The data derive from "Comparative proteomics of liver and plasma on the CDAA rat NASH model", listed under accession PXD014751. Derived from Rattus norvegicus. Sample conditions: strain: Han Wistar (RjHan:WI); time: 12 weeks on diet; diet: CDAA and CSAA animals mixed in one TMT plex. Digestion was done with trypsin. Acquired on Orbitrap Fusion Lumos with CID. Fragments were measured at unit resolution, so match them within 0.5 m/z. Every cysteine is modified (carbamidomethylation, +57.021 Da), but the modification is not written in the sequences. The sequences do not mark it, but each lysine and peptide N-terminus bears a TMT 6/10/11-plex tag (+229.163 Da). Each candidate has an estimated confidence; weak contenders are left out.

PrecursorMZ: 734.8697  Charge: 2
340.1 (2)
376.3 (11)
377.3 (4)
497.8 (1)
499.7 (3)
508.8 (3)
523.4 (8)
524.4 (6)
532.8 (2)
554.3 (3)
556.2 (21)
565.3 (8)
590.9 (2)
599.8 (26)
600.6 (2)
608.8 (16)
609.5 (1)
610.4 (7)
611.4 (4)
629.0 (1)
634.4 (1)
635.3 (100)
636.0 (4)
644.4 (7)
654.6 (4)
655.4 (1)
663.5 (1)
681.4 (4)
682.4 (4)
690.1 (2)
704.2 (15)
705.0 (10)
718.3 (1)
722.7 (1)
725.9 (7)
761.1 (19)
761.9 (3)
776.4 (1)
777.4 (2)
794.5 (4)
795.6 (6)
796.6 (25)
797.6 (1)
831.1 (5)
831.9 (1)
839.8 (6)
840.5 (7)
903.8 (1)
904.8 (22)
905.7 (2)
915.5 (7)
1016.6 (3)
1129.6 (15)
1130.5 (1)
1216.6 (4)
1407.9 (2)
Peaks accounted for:
| m/z | ion |
|---|---|
| 554.3 | y5 |
| 796.6 | y7 |
| 915.5 | b7 |
| 1016.6 | b8 |
| 1129.6 | b9 |
| 1216.6 | b10 |
| 725.9 | p-H2O++ |
| 797.6 | y7 isotope |
| 1130.5 | b9 isotope |
Likeliest peptide: GGVDDEITLSAY
Certainty: 80%
Lower-ranked matches: anything else - 20%
Measured neutral mass: 1467.725 Da